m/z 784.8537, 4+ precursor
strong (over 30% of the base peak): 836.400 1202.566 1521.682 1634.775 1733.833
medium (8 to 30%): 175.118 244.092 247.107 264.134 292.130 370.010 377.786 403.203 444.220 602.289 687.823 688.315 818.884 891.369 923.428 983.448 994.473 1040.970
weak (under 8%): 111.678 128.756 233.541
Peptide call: QYGVNEMSFDTMVLFGDHAASPHGTPGDR (0.99)
Formula: C135H198N38O45S2
Error: +1.3 ppm
Backbone bonds with an ion: 14 of 28
What each peak is: 175.118 y1 | 244.092 internal NE | 264.134 a2 | 292.130 b2 | 444.220 y4 | 602.289 y6 | 687.823 y14(2+) | 836.400 y8 | 891.369 b8-18 | 923.428 y9 | 983.448 y19(2+) | 994.473 y10 | 1040.970 y20(2+) | 1202.566 y12 | 1521.682 y15 | 1634.775 y16 | 1733.833 y17

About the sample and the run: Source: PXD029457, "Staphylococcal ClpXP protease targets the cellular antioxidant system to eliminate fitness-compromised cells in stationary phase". The biological source of the sample is Staphylococcus aureus. Digestion was done with trypsin. Spectrometer: Orbitrap Fusion Lumos.